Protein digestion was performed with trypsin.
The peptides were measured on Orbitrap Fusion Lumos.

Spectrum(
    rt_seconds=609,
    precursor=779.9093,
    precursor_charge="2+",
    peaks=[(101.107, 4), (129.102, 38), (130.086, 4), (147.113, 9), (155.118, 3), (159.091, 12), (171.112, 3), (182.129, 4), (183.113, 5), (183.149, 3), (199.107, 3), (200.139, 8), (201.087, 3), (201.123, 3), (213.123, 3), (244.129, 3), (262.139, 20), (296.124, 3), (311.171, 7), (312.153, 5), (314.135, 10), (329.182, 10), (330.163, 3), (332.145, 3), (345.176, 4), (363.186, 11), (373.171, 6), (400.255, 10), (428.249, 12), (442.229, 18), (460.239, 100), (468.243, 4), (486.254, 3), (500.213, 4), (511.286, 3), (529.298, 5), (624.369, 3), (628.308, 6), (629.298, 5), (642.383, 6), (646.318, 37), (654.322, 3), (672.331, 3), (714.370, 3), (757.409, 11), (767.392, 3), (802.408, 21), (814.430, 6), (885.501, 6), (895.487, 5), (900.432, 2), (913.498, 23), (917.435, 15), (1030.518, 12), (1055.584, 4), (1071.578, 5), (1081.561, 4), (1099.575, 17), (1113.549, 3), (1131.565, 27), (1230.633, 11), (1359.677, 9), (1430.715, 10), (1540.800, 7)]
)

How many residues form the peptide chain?
Its length is 14 residues.

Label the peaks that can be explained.
147.113 → y1
262.139 → y2
363.186 → y3
460.239 → y4
646.318 → y5
802.408 → y7
917.435 → y8
1030.518 → y9
1131.565 → y10
1230.633 → y11
1359.677 → y12
1430.715 → y13
200.139 → b2
329.182 → b3
428.249 → b4
529.298 → b5
642.383 → b6
757.409 → b7
814.430 → b8
913.498 → b9
1099.575 → b10
129.102 → y1-H2O
130.086 → y1-NH3
244.129 → y2-H2O
345.176 → y3-H2O
442.229 → y4-H2O
628.308 → y5-H2O
629.298 → y5-NH3
1113.549 → y10-H2O
182.129 → b2-H2O
183.113 → b2-NH3
311.171 → b3-H2O
312.153 → b3-NH3
511.286 → b5-H2O
624.369 → b6-H2O
895.487 → b9-H2O
1081.561 → b10-H2O
101.107 → a1
400.255 → a4
885.501 → a9
1071.578 → a10
171.112 → PT-CO internal
199.107 → PT internal
201.087 → AE internal
201.123 → VT internal
296.124 → PTD-H2O internal
314.135 → PTD internal
330.163 → EVT internal
500.213 → WPTD internal
159.091 → imm(W)

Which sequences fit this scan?
KAEVTLDGVWPTDK (confidence 0.99)

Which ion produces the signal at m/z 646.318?
The ion observed at m/z 646.318 is y5. It represents the last 5 residues (WPTDK), charge 1+.

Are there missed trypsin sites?
Missed cleavage count: 1; located after K1.

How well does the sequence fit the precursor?
Error in ppm: +0.1 (calculated m/z 779.9092).

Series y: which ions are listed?
y1, y2, y3, y4, y5, y7, y8, y9, y10, y11, y12 and y13.